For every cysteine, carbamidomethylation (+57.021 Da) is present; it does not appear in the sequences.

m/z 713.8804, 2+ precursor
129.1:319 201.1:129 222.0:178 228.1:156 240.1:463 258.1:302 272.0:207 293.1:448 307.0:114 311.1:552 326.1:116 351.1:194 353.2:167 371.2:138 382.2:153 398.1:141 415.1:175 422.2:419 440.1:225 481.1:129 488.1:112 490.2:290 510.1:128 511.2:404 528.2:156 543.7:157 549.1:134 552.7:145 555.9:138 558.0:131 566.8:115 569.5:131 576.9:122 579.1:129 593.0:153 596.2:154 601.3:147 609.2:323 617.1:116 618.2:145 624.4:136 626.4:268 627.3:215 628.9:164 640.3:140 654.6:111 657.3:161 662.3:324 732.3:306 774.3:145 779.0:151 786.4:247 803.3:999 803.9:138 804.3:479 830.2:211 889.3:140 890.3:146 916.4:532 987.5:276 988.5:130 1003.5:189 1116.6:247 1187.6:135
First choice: [Gln->pyro-Glu]-QKAEAIANQTLEK (prob. 0.99)
PTMs: cyclisation to pyroglutamate on the N-terminus
Theoretical neutral mass: 1425.7464 Da
Cleavages seen: 8 of 12
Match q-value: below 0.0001
Precursor neutral mass: 1425.746 Da
Fragment ions: 129.1 is y1-H2O; 222.0 is b2-H2O; 240.1 is b2; 258.1 is y2-H2O; 293.1 is b3-H2O; 311.1 is b3; 371.2 is y3-H2O; 422.2 is b4-H2O; 440.1 is b4; 490.2 is y4; 511.2 is b5; 601.3 is y5-NH3; 618.2 is y5; 624.4 is b6; 732.3 is y6; 786.4 is y7-NH3; 803.3 is y7; 916.4 is y8; 987.5 is y9; 988.5 is y9 M+1; 1116.6 is y10; 1187.6 is y11

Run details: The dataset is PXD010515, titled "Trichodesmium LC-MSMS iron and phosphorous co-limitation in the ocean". The sample derives from Trichodesmium erythraeum IMS101. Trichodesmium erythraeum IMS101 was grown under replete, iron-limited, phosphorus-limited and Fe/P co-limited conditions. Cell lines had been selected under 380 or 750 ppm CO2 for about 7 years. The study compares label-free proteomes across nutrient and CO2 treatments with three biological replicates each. Experimental condition: strain: IMS101. The peptides result from digestion with trypsin. The experiment used Orbitrap Fusion as its mass spectrometer. Fragment tolerance: 0.5 m/z.